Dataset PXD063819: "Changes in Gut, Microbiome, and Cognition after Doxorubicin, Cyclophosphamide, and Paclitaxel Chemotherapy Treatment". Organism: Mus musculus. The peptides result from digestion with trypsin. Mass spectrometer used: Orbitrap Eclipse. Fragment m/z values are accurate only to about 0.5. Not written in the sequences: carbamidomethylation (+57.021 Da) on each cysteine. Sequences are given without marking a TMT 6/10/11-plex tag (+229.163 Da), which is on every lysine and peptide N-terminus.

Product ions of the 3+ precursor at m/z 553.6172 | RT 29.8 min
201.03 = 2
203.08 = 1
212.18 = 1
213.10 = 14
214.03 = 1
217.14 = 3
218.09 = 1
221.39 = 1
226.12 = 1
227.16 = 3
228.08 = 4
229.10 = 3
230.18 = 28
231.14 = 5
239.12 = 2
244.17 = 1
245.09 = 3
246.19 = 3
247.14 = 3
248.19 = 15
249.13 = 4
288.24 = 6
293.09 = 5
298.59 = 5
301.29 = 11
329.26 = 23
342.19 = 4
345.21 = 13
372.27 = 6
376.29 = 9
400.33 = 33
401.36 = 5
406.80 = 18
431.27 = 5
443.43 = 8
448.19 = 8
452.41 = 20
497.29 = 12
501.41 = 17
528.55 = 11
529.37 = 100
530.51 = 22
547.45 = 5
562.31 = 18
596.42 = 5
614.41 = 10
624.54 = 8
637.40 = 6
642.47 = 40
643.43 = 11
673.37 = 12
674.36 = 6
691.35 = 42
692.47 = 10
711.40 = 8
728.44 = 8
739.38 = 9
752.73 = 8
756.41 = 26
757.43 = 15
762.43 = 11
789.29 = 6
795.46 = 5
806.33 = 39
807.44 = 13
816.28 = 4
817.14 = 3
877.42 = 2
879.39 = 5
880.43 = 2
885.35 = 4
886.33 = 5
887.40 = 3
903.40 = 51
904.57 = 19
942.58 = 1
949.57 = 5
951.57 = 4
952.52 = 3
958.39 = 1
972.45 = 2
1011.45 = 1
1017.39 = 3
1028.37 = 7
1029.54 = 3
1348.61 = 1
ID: VAELNPDENCIR, 0.99
Modifications: only the fixed ones
Calculated mass: 1657.8297 Da
Explained intensity: 67%
Cleavages seen: 10 of 11
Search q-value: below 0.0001
Source protein: Sulfide:quinone oxidoreductase, mitochondrial (Sqor, Q9R112)
Order not shown by the fragments: I11-R12
Peaks accounted for:
y2	288.24
a1	301.29
b1	329.26
a2	372.27
b2	400.33
b2 13C	401.36
y3-NH3	431.27
y7-H2O 2+	443.43
y3	448.19
y7 2+	452.41
a3	501.41
b3	529.37
b3 13C	530.51
y4	562.31
a4	614.41
b4	642.47
b4 13C	643.43
y5-H2O	673.37
y5	691.35
y5 13C	692.47
a5	728.44
b5-NH3	739.38
b5	756.41
b5 13C	757.43
y6	806.33
y6 13C	807.44
y7	903.40
y7 13C	904.57
b7-NH3	951.57
b7-NH3 13C	952.52
y8	1017.39